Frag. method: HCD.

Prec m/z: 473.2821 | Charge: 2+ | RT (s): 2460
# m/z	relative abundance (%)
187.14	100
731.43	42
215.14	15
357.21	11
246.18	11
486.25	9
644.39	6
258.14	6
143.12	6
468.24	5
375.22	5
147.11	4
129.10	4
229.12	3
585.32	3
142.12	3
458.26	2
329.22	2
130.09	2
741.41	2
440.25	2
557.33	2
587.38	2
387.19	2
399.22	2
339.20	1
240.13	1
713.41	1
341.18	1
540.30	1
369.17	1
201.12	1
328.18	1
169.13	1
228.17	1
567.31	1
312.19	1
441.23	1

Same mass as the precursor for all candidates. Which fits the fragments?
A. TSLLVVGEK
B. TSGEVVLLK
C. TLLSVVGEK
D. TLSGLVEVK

D, TLSGLVEVK.

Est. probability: 95%
Peaks accounted for:
a2: 187.14
y7: 731.43
b2: 215.14
y3-18: 357.21
y2: 246.18
y6: 644.39
LSG internal: 258.14
y3: 375.22
y1: 147.11
y1-18: 129.10
VE internal: 229.12
y1-17: 130.09
y5: 587.38
GLVE internal: 399.22
LSG-18 internal: 240.13
y7-18: 713.41
b4-18: 341.18
LS internal: 201.12
VEV internal: 328.18
y2-18: 228.17